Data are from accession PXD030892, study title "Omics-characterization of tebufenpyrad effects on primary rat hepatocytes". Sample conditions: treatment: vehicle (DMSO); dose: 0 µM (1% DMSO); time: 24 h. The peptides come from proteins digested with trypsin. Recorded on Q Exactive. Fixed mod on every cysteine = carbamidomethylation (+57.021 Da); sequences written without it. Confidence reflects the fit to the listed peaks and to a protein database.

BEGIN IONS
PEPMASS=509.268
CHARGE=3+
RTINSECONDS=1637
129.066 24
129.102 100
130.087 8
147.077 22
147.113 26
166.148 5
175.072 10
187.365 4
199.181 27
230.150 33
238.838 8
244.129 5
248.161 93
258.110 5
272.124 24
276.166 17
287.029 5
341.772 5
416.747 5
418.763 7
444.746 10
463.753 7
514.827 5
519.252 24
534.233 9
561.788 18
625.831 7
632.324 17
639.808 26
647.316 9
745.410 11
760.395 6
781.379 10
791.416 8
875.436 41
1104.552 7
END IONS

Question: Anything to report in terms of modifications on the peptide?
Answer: No, nothing to report.

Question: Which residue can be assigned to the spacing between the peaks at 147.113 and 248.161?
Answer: They sit 101.048 apart, and that matches threonine (T) (residue mass 101.048).

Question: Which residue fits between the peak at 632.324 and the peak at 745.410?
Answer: A residue mass of 113.084, that of leucine or isoleucine (L/I), matches the observed gap of 113.086.

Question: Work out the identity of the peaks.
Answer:
| m/z | ion |
|---|---|
| 129.102 | y1-H2O |
| 130.087 | y1-NH3 |
| 147.077 | a2 |
| 147.113 | y1 |
| 175.072 | b2 |
| 230.150 | y2-H2O |
| 244.129 | internal-KD |
| 248.161 | y2 |
| 258.110 | b3-H2O |
| 534.233 | internal-FRDD |
| 561.788 | y9^2 |
| 625.831 | y10^2 |
| 632.324 | b6 |
| 639.808 | b11^2 |
| 745.410 | b7 |
| 781.379 | y6 |
| 875.436 | b8-NH3 |
| 1104.552 | y9-H2O |

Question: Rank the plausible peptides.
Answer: SSTKDLLFRDDTK, confident

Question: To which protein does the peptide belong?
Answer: Serotransferrin (Tf, P12346), residues 643 to 655 (shared; other genes: 1).